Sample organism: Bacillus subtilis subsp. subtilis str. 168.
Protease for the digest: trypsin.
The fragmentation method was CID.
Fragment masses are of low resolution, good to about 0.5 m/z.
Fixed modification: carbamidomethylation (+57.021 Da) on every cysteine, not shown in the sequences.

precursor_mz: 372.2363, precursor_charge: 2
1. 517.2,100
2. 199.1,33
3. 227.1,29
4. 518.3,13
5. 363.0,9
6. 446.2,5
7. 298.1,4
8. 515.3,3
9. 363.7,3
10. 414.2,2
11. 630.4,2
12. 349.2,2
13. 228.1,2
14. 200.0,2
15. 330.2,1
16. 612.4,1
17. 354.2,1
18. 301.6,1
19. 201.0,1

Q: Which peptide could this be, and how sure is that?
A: IIAGEKL - confident, 98%

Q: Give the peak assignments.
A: 199.1: a2 | 227.1: b2 | 298.1: b3 | 363.0: parent-H2O^2 | 446.2: y4 | 517.2: y5 | 518.3: y5 isotope | 630.4: y6

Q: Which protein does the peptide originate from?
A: Cell wall-binding protein YocH (yocH, O34669), residues 61 to 67.

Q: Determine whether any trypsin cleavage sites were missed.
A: 1, C-terminal to K6.

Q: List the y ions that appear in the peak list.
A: y4, y5 and y6.